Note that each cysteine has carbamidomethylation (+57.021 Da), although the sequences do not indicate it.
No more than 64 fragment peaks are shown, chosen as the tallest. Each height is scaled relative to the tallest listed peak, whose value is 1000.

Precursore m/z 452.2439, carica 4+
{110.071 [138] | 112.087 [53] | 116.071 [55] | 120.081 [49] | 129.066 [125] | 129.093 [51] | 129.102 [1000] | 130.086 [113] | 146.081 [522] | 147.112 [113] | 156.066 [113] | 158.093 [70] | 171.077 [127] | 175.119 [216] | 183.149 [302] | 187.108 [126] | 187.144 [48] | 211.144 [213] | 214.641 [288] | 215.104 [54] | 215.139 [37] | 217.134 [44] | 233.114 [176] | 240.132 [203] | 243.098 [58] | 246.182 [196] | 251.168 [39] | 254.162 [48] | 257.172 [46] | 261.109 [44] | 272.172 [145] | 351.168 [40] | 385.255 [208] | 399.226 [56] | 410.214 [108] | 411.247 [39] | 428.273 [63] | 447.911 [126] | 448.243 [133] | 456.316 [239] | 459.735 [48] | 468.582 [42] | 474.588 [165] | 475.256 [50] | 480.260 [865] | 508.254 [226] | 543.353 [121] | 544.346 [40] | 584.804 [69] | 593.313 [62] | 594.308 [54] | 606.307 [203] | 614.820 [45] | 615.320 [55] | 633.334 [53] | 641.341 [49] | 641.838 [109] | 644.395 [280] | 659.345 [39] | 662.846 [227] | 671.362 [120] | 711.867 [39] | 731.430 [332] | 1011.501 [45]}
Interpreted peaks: 175.119 -> y1 +R | 272.172 -> y2 +P | 428.273 -> y3 +R | 214.641 -> y3++ | 459.735 -> y9++ | 508.254 -> y10++ +P | 614.820 -> y12++ +GR | 410.214 -> y12+++ | 671.362 -> y13++ +L | 447.911 -> y13+++ | 480.260 -> y14+++ +P | 158.093 -> y1-NH3 | 254.162 -> y2-H2O | 411.247 -> y3-NH3 | 606.307 -> y12-NH3++ | 662.846 -> y13-NH3++ | 351.168 -> b3-NH3 | 112.087 -> imm(R-NH3) | 120.081 -> imm(F) | 448.243 -> y13+++ isotope | 615.320 -> y12++ isotope
Rank 1: (-17.03)-QQKPLGRPFGGGGDRPR
Confidence: confident, 99%
Alternative assignments: n/a
Calculated mass: 1804.9445 Da
Mass error: +1.1 ppm
Share of listed intensity explained: 35%
Protein: Small ribosomal subunit protein eS10y (RPS10B, Q9FFS8)
Residues: 95-111
Protein's organism: Arabidopsis thaliana
Observed mass: 1804.946 Da

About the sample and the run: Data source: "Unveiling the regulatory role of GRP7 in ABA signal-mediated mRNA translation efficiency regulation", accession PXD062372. The sample was sourced from Arabidopsis thaliana. Experimental condition: material: seedlings, 3 days old; strain: Col-0; genotype: pACTIN2::FLAG-eL18y transgenic; extract: anti-FLAG immunoprecipitate; method: in-gel digest, nanoLC-MS/MS Q Exactive. The enzyme used for digestion was trypsin. Tandem mass spectra were obtained by HCD.